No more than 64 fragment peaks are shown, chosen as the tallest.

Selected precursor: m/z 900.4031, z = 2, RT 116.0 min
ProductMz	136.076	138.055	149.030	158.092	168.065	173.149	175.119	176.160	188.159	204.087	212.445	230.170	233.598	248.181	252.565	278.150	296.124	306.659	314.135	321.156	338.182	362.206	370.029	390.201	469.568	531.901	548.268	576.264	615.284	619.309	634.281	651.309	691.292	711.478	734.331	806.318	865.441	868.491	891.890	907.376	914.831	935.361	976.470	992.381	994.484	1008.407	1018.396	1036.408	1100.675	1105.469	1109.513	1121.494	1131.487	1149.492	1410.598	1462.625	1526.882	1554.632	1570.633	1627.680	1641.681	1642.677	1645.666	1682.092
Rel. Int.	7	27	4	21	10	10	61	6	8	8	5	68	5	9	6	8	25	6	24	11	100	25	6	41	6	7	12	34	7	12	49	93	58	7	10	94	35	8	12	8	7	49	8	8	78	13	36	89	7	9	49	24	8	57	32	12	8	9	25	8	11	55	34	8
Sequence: (tmt)-C(cam)GEDDETIPSEYR (0.99)
Modifications: a TMT 6/10/11-plex tag on the N-terminus and carbamidomethylation on C1
Precursor mass error: +1.9 ppm
Intensity explained: 77%
Backbone bonds with an ion: 9 of 12
Protein: Calpastatin (CAST, P20810)
Residues: 328-340
Taxon: Homo sapiens
Observed mass: 1798.792 Da
Order not fixed by the main ion series: G2-E3, P9-E11
Labelled peaks: 136.08 -> imm. Y; 158.09 -> y1-17; 175.12 -> y1; 230.17 -> whole tag; 296.12 -> internal-PSE-18; 314.14 -> internal-PSE; 321.16 -> y2-17; 338.18 -> y2; 362.21 -> a1; 390.20 -> b1; 548.27 -> a3; 576.26 -> b3; 634.28 -> y5-17; 651.31 -> y5; 691.29 -> b4; 806.32 -> b5; 865.44 -> y7; 891.89 -> prec-17(2+); 935.36 -> b6; 976.47 -> y8-18; 994.48 -> y8; 1008.41 -> a7; 1018.40 -> b7-18; 1036.41 -> b7; 1109.51 -> y9; 1121.49 -> a8; 1131.49 -> b8-18; 1149.49 -> b8; 1410.60 -> y12; 1462.63 -> b11

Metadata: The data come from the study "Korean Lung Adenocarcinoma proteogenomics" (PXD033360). The sample originates from Homo sapiens. Conditions of this sample: material: lung tissue; clinical group: never-smoker lung adenocarcinoma without EGFR or ALK alteration; extract: tryptic peptides, high-pH reversed-phase fraction, global proteome; fraction: 17. Protein digestion was performed with trypsin. Instrument: Q Exactive, HCD.